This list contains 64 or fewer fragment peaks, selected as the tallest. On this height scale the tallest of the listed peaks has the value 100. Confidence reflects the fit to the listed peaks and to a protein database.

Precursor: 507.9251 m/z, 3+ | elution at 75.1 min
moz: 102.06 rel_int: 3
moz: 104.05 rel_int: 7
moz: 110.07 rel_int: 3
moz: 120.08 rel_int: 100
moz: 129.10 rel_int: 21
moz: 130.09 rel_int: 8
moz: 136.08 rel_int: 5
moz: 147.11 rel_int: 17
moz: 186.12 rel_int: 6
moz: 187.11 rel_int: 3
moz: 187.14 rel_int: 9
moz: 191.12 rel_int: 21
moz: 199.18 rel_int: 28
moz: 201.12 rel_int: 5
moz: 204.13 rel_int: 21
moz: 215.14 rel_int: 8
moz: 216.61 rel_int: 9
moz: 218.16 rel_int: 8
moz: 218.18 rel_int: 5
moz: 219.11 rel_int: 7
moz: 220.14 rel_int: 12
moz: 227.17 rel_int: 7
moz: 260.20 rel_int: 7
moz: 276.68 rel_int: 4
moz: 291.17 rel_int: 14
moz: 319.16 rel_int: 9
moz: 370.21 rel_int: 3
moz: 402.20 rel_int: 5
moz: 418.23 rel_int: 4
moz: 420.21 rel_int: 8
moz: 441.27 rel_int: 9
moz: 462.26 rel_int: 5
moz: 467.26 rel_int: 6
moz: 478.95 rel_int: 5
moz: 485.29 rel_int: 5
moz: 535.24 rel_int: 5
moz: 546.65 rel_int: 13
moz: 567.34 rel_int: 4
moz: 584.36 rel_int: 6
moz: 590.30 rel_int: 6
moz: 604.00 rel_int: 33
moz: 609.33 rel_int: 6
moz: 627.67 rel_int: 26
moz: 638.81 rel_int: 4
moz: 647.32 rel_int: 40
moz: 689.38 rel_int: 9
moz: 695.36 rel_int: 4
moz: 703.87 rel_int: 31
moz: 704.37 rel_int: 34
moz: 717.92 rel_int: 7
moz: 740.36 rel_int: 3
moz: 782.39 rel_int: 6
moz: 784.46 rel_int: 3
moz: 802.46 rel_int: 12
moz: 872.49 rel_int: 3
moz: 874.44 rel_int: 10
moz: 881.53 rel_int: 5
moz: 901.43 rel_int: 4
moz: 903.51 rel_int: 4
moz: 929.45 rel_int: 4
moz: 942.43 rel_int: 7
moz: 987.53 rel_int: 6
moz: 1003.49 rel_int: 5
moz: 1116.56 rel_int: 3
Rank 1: SGKPPISDMFSDLK (prob. 99%)
PTMs: none
Molecular formula: C67H108N16O22S
Precursor mass error: -0.7 ppm
Intensity explained: 28%
Bonds covered: 8 of 13
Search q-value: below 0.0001
Fragment annotation: 104.05 imm M; 120.08 imm F; 129.10 y1-H2O; 130.09 y1-NH3; 147.11 y1; 260.20 y2; 370.21 b4; 462.26 y4; 467.26 b5; 609.33 y5; 740.36 y6; 782.39 b8; 942.43 y8
Likely also present: LTLSALVDGK [z=2] - 204.13 y2; 215.14 b2; 319.16 y3; 418.23 y4; 689.38 y7; 802.46 y8; 903.51 y9

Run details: The sample was obtained from Mus musculus. Conditions of this sample: strain: C57BL/10J; extract: SDS lysate, MED FASP LysC and trypsin digest. Digested with trypsin. Mass spectrometer Q Exactive HF, fragmentation HCD.